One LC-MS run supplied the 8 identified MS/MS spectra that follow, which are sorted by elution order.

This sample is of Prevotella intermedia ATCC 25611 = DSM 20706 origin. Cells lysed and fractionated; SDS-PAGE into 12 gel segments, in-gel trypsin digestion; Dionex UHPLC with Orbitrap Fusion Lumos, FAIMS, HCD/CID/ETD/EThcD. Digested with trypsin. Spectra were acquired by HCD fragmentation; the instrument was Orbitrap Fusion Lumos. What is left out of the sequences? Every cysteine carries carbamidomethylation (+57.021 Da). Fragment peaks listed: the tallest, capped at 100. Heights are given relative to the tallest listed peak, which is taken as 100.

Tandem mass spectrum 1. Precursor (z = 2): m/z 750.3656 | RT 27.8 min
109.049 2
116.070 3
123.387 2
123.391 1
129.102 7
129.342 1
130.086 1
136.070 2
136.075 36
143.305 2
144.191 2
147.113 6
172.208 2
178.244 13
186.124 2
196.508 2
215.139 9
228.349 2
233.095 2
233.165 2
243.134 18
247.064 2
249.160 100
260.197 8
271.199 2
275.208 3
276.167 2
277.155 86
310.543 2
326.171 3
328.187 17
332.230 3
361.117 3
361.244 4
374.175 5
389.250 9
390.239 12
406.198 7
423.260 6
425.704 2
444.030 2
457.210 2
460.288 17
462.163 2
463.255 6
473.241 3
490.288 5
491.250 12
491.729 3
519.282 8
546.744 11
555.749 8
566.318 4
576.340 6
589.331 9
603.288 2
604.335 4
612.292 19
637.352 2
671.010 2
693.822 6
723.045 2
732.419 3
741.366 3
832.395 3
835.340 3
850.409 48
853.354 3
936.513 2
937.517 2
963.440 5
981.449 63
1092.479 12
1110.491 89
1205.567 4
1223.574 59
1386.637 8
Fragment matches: y1 = 147.113; y2 = 275.208; y3 = 332.230; y4 = 389.250; y5 = 460.288; y6 = 589.331; y8 = 850.409; y8^2+ = 425.704; y9 = 981.449; y10 = 1110.491; y10^2+ = 555.749; y11 = 1223.574; y11^2+ = 612.292; y12 = 1386.637; y12^2+ = 693.822; b2 = 277.155; b3 = 390.239; b4 = 519.282; y1-H2O = 129.102; y1-NH3 = 130.086; y8-H2O = 832.395; y9-H2O = 963.440; y10-H2O = 1092.479; y10-H2O^2+ = 546.744; y11-H2O = 1205.567; y11-H2O^2+ = 603.288; a2 = 249.160; p-H2O^2+ = 741.366; internal GK = 186.124; internal IE-CO = 215.139; internal MT = 233.095; internal IE = 243.134; internal CEA = 361.117; internal IEM = 374.175; internal YIE = 406.198; internal TCEA = 462.163; imm Y = 136.075
Plausible peptides:
1. LYIEMTCEAGGKK [0.99]
Modifications: only the fixed ones
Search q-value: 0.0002

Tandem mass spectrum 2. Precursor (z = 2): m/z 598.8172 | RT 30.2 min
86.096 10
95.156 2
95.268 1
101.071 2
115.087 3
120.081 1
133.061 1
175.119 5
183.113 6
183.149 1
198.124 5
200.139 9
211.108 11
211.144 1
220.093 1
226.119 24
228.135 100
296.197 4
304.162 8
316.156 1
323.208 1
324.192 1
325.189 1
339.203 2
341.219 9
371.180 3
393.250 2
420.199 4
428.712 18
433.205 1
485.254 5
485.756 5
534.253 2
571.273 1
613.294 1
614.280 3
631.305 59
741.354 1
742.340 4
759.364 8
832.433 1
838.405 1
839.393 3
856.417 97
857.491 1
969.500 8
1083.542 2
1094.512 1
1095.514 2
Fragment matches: y1 = 175.119; y2 = 304.162; y3 = 433.205; y4 = 534.253; y5 = 631.305; y5^2+ = 316.156; y6 = 759.364; y7 = 856.417; y7^2+ = 428.712; y8 = 969.500; y8^2+ = 485.254; y9 = 1083.542; b2 = 228.135; b3 = 341.219; y5-H2O = 613.294; y5-NH3 = 614.280; y6-H2O = 741.354; y6-NH3 = 742.340; y6-H2O^2+ = 371.180; y7-H2O = 838.405; y7-NH3 = 839.393; y7-NH3^2+ = 420.199; b2-NH3 = 211.108; b3-H2O = 323.208; b3-NH3 = 324.192; a2 = 200.139; internal LP-CO = 183.149; internal PQ-CO = 198.124; internal LP = 211.144; internal PQ = 226.119; internal NLP = 325.189; internal LPQ = 339.203; imm L/I = 86.096; imm Q = 101.071; y8^2+ isotope = 485.756
Plausible peptides:
1. LNLPQPTEER [0.99]
Modifications: none
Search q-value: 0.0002

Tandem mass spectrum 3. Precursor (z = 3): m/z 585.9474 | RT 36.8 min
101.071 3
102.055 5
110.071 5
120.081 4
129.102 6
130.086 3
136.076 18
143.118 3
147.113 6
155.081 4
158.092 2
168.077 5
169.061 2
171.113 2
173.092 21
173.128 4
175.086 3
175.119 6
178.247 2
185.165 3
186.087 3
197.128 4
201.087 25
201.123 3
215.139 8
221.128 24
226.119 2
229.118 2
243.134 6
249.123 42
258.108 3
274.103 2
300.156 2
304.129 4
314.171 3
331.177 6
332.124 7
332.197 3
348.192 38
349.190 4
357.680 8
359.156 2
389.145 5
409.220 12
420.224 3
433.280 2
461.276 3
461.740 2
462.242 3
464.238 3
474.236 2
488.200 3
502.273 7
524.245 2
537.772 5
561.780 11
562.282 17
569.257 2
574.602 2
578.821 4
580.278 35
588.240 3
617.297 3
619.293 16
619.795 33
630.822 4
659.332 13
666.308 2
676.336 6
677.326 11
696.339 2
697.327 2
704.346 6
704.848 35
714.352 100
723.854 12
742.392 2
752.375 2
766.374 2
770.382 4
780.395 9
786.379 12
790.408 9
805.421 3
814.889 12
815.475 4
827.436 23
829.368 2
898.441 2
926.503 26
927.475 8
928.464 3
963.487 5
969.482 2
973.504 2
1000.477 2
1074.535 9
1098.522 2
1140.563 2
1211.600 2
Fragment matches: y1 = 175.119; y3 = 409.220; y4 = 524.245; y6 = 766.374; y7^2+ = 461.740; y9^2+ = 561.780; y10^2+ = 619.293; y12^2+ = 704.346; b2 = 186.087; b2-H2O = 168.077; b2-NH3 = 169.061; b3-NH3 = 332.124; b4-NH3 = 389.145; a1 = 101.071; a2 = 158.092; p-NH3^3+ = 580.278; imm E = 102.055; imm Y = 136.076
Plausible peptides:
1. QGYGIDAERLEDYAR [0.99]
Modifications: none
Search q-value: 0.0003

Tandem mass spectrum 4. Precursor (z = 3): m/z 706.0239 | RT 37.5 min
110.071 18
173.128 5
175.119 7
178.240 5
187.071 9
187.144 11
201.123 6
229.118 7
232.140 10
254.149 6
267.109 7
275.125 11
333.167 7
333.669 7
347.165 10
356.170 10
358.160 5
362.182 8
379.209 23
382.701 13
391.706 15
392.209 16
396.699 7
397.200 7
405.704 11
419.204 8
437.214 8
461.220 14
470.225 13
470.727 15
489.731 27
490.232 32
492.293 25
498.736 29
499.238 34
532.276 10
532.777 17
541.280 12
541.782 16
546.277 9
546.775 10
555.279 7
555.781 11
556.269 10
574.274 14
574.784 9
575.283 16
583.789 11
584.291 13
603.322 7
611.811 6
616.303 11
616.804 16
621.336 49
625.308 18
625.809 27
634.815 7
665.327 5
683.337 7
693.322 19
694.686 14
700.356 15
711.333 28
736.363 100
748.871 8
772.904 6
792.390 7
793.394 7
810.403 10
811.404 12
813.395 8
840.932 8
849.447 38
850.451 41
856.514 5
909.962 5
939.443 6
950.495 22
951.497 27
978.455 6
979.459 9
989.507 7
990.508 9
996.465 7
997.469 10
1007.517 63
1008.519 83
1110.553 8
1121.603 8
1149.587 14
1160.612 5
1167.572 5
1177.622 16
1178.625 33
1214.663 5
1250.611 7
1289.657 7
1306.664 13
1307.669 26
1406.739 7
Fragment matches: y1 = 175.119; y2 = 232.140; y3 = 379.209; y4 = 492.293; y5 = 621.336; y6 = 736.363; y7 = 849.447; y8 = 950.495; y9 = 1007.517; y11 = 1177.622; y12 = 1306.664; b2 = 187.071; b4 = 437.214; b5 = 574.274; b6 = 711.333; b6^2+ = 356.170; b7 = 810.403; b7^2+ = 405.704; b8 = 939.443; b8^2+ = 470.225; b9 = 996.465; b9^2+ = 498.736; b10^2+ = 555.279; b11^2+ = 583.789; y3-NH3 = 362.182; y5-H2O = 603.322; y9-H2O = 989.507; b4-H2O = 419.204; b6-H2O = 693.322; b6-H2O^2+ = 347.165; b7-H2O = 792.390; b7-H2O^2+ = 396.699; b8-H2O^2+ = 461.220; b9-H2O = 978.455; b9-H2O^2+ = 489.731; b10-H2O^2+ = 546.277; b11-H2O^2+ = 574.784; b12-H2O^2+ = 625.308; a6 = 683.337; internal VE-CO = 201.123; internal VE = 229.118; internal HH = 275.125; internal IDE = 358.160; imm H = 110.071; b8^2+ isotope = 470.727; b9-H2O^2+ isotope = 490.232; b9^2+ isotope = 499.238; b10-H2O^2+ isotope = 546.775; b11^2+ isotope = 584.291; b12-H2O^2+ isotope = 625.809; b7-H2O isotope = 793.394; y7 isotope = 850.451
Plausible peptides:
1. EGIHHHVEGLGTIDEIFGR [0.99]
Modifications: none
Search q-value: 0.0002

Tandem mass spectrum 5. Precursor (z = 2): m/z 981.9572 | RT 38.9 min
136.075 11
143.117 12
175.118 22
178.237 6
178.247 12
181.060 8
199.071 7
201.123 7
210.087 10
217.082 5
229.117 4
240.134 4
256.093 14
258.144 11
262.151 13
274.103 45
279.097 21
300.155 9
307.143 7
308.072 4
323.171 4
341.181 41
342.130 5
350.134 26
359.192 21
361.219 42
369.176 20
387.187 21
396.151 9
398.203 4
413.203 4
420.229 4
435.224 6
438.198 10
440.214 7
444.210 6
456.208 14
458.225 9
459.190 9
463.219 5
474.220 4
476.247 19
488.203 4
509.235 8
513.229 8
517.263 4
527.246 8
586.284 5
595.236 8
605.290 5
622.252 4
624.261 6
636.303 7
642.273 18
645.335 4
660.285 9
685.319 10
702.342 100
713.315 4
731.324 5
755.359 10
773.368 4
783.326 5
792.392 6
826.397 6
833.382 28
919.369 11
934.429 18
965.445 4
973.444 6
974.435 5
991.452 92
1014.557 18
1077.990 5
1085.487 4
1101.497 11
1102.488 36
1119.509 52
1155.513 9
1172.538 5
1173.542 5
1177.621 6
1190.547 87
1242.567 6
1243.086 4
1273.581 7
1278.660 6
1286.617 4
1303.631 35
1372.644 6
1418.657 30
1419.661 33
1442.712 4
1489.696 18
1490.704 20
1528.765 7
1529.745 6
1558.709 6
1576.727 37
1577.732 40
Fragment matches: y1 = 175.118; y2 = 262.151; y3 = 361.219; y4 = 476.247; y5 = 605.290; y6 = 702.342; y7 = 833.382; y8 = 934.429; y9 = 991.452; y10 = 1119.509; y11 = 1190.547; y12 = 1303.631; y13 = 1418.657; y14 = 1489.696; y15 = 1576.727; b2 = 217.082; b3 = 274.103; b4 = 387.187; b5 = 474.220; b7 = 660.285; b8 = 773.368; y6-NH3 = 685.319; y10-H2O = 1101.497; y10-NH3 = 1102.488; y11-H2O = 1172.538; y15-H2O = 1558.709; b2-H2O = 199.071; b3-H2O = 256.093; b4-H2O = 369.176; b5-H2O = 456.208; b6-H2O = 527.246; b7-H2O = 642.273; b8-H2O = 755.359; b9-H2O = 826.397; a4 = 359.192; p-NH3^2+ = 973.444; internal IS = 201.123; internal DL = 229.117; internal SGI-H2O = 240.134; internal SGI = 258.144; internal ADL = 300.155; internal PED = 342.130; internal TMPE = 459.190; y11-H2O isotope = 1173.542; y13 isotope = 1419.661; y14 isotope = 1490.704; y15 isotope = 1577.732
Plausible peptides:
1. ESGISADLAQGTMPEDVSR [0.99]
Modifications: none
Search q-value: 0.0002
Apparently also in the isolation window: YDALVMVDESHSAGVVGETGHGVSELCK [z=3] - b2 = 279.097; y2 = 307.143; b3 = 350.134; y3 = 420.229; b4 = 463.219; y5 = 636.303; b7 = 792.392; y12 = 1273.581; y13 = 1372.644

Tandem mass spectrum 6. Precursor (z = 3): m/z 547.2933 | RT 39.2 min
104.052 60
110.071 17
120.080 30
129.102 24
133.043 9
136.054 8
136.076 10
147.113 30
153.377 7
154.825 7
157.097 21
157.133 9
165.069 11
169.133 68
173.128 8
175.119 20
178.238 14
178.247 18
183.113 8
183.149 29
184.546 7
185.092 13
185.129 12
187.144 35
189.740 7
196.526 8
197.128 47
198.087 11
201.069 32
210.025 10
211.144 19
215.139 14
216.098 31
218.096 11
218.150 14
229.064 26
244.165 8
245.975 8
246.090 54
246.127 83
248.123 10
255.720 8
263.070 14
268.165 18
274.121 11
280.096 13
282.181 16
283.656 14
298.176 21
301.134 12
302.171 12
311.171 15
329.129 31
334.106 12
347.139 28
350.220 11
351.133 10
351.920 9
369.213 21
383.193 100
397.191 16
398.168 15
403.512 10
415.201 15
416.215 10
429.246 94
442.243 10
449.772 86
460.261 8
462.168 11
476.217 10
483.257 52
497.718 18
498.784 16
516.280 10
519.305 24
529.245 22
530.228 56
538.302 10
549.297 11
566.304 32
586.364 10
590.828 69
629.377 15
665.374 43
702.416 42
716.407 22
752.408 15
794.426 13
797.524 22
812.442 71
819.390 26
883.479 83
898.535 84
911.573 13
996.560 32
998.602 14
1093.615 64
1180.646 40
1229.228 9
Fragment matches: y1 = 147.113; y2 = 218.150; y4 = 429.246; y5 = 566.304; y5^2+ = 283.656; y6 = 665.374; y7 = 812.442; y8 = 883.479; y8^2+ = 442.243; y9 = 996.560; y9^2+ = 498.784; y10 = 1093.615; y11 = 1180.646; y11^2+ = 590.828; b2 = 246.090; b3 = 347.139; y1-H2O = 129.102; b2-NH3 = 229.064; b3-H2O = 329.129; b5-H2O = 529.245; b5-NH3 = 530.228; a2 = 218.096; internal PLA = 282.181; internal ISP = 298.176; internal TIS = 302.171; internal SPLA = 369.213; internal NTIS = 416.215; imm M = 104.052; imm H = 110.071; imm F = 120.080
Plausible peptides:
1. MNTISPLAFVHPNAK [0.99]
Modifications: none
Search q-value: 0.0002

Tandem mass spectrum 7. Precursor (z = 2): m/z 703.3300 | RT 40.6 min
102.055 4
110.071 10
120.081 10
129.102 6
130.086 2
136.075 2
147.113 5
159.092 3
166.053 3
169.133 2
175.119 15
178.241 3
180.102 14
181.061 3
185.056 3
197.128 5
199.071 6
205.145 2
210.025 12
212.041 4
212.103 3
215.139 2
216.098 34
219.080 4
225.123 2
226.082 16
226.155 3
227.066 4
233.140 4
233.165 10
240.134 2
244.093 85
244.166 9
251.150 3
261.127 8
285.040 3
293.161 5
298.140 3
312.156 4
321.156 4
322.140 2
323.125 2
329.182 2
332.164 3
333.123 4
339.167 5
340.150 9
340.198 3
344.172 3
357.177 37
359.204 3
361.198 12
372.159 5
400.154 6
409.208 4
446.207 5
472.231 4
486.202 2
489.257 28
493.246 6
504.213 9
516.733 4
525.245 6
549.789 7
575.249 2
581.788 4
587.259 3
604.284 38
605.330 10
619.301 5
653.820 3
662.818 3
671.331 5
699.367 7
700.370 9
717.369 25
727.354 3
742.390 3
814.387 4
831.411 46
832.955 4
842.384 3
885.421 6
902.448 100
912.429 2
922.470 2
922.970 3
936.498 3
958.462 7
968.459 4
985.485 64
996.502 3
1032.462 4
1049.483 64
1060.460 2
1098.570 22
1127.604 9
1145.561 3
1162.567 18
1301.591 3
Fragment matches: y1 = 175.119; y2 = 361.198; y3 = 489.257; y4 = 604.284; y5 = 717.369; y6 = 831.411; y7 = 902.448; y8 = 1049.483; y8^2+ = 525.245; y9 = 1162.567; y9^2+ = 581.788; b2 = 244.093; b3 = 357.177; b4 = 504.213; b5 = 575.249; y2-NH3 = 344.172; y3-NH3 = 472.231; y4-NH3 = 587.259; y6-NH3 = 814.387; y7-NH3 = 885.421; y8-CH4SO = 985.485; y8-NH3 = 1032.462; y8-CH4SO^2+ = 493.246; y8-NH3^2+ = 516.733; y9-CH4SO = 1098.570; y9-CH4SO^2+ = 549.789; b2-H2O = 226.082; b2-NH3 = 227.066; b3-H2O = 339.167; b3-NH3 = 340.150; b4-H2O = 486.202; a2 = 216.098; a3 = 329.182; p-CH4SO^2+ = 671.331; internal M(ox)A = 219.080; internal IM(ox) = 261.127; internal IM(ox)A = 332.164; internal M(ox)AN = 333.123; internal IM(ox)AN = 446.207; imm E = 102.055; imm W = 159.092
Plausible peptides:
1. NEIM(ox)ANIDQWR [0.99]
Modifications: oxidation on M4
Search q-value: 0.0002

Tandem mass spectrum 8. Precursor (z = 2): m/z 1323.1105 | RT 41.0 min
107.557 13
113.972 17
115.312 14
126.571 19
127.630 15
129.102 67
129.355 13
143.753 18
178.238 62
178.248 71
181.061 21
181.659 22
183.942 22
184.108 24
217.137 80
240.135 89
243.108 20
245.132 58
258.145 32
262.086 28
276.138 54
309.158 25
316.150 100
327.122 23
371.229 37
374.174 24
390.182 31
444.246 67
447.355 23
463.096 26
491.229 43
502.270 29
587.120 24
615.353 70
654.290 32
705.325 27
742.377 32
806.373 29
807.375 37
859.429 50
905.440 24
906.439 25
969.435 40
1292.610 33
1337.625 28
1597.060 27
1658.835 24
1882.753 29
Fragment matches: y3 = 316.150; y4 = 444.246; y6 = 705.325; y7 = 806.373; y8 = 969.435; b2 = 245.132; b3 = 374.174; b4 = 502.270; b5 = 615.353; b7 = 859.429; y7-CH4SO = 742.377; y8-CH4SO = 905.440; a2 = 217.137; internal IEK = 371.229; internal NM(ox)K = 390.182; internal TNM(ox)K = 491.229; y8-CH4SO isotope = 906.439
Plausible peptides:
1. MIEKLEDFDDVQNVYTNM(ox)KPAE [0.90]
Modifications: oxidation on M18
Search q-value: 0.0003